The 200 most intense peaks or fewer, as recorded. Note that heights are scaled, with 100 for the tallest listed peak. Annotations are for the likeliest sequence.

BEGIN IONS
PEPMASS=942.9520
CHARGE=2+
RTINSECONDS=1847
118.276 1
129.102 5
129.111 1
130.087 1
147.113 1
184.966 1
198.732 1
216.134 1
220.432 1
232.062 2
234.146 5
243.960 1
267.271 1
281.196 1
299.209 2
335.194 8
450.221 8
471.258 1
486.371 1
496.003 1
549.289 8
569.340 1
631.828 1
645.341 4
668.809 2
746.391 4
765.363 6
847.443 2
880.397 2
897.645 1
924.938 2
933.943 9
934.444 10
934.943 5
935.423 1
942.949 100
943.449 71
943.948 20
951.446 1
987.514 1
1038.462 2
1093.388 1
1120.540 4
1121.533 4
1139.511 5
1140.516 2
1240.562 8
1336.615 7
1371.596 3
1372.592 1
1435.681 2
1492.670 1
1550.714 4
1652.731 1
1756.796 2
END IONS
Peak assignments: 129.102 [y1-H2O] | 130.087 [y1-NH3] | 147.113 [y1] | 216.134 [y2-H2O] | 234.146 [y2] | 281.196 [b3-H2O] | 299.209 [b3] | 335.194 [y3] | 450.221 [y4] | 549.289 [y5] | 645.341 [b6] | 668.809 [b13++] | 746.391 [b7] | 765.363 [y7] | 847.443 [b8] | 880.397 [y8] | 933.943 [prec-H2O++] | 934.444 [prec-H2O++ iso1] | 934.943 [prec-H2O++ iso2] | 942.949 [prec++] | 943.449 [prec++ iso1] | 943.948 [prec++ iso2] | 1038.462 [y10] | 1120.540 [b11] | 1139.511 [y11] | 1140.516 [y11 iso1] | 1240.562 [y12] | 1336.615 [b13] | 1371.596 [y13] | 1372.592 [y13 iso1] | 1435.681 [b14] | 1550.714 [b15] | 1756.796 [y17]
Peptide: KGLSQMTTSADTDVDTSK
Confidence in the match: secure, 99%
Modifications: none
Theoretical neutral mass: 1883.8782 Da
Precursor mass error: +5.9 ppm
Explained intensity: 92%
Bond coverage: 13 of 17
Source protein: Beta-adducin (ADD2, P35612)
Protein's organism: Homo sapiens
Neutral mass: 1883.889 Da

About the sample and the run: This sample is of Homo sapiens origin. Method used for fragmentation: HCD.